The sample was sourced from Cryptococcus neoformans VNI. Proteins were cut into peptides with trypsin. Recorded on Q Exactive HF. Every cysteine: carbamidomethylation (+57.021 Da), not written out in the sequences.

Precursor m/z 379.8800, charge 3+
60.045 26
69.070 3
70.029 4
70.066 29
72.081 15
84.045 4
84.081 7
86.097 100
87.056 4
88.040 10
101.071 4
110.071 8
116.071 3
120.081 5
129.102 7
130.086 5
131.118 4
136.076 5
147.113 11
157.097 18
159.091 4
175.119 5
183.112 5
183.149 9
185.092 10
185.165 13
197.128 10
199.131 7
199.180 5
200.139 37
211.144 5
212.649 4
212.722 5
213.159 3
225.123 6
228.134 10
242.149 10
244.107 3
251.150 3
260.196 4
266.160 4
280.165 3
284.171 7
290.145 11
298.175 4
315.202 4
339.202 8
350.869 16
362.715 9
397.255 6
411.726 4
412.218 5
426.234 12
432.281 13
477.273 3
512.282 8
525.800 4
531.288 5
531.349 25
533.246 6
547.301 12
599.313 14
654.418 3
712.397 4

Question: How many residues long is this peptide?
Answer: The peptide has 10 residues.

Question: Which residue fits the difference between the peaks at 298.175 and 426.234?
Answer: Subtraction gives 128.059, which matches the residue mass of glutamine (Q) (128.059).

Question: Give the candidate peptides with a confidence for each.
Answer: SPLQISDLHK - high

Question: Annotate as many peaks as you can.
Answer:
Imm-L/I 86.097
Imm-P 70.066
a1 60.045
a2 157.097
y9^3+ 350.869
y5 599.313
b4 426.234
y1 147.113
b2 185.092
internal LQ 242.149
Imm-D 88.040
internal PL-28 183.149
Imm-H 110.071
y4 512.282
internal PLQ 339.202
y3^2+ 199.131
y2 284.171
y1-18 129.102
Imm-K-17 84.081
y3 397.255
y7-17^2+ 412.218
y1-17 130.086
internal PL 211.144
y9^2+ 525.800
Imm-Q-17 84.045
y6 712.397
y7-18^2+ 411.726
b3 298.175
y2-18 266.160
Imm-Q 101.071
internal LH 251.150
y8^2+ 477.273
b3-18 280.165